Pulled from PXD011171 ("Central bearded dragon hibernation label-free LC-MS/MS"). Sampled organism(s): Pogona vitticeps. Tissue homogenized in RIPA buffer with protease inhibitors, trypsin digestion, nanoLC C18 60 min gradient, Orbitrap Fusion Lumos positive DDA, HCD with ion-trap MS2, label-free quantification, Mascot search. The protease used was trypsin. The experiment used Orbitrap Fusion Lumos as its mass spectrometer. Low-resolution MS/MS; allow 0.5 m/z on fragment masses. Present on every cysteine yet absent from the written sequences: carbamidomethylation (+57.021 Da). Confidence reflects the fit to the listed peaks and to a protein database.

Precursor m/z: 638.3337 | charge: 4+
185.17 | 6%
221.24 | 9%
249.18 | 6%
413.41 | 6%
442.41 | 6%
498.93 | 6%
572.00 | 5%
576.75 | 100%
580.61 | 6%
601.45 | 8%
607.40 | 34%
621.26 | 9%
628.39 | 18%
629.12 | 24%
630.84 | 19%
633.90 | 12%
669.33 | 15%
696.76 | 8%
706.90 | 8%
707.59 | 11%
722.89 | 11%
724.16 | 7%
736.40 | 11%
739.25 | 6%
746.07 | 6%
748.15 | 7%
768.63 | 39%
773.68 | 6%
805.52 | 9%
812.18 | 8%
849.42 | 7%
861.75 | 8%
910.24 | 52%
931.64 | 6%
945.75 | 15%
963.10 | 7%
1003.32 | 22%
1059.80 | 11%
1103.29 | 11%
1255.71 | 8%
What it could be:
1. FTPSLDAPVETHPPQKPEHPGLR	99%
Modified residues: none | Monoisotopic mass: 2549.3027 Da | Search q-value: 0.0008 | Organism: Pogona vitticeps | Measured neutral mass: 2549.306 Da | Order not fixed by the main ion series: F1-T2, T11-H12, P13-K16, P17-H19, P20-R23
Fragment assignments: 221.24 is a2 | 249.18 is b2 | 442.41 is y4 | 498.93 is y13 3+ | 576.75 is b16-H2O 3+ | 607.40 is y16 3+ | 628.39 is y11 2+ | 630.84 is y17 3+ | 633.90 is precursor-H2O 4+ | 669.33 is y18 3+ | 706.90 is y19 3+ | 736.40 is b14-H2O 2+ or b20 3+ | 805.52 is y7 | 812.18 is y14 2+ | 861.75 is y15 2+ | 910.24 is y16 2+ | 945.75 is y17 2+ | 1003.32 is y18 2+ | 1059.80 is y19 2+ | 1103.29 is y20 2+ | 1255.71 is y11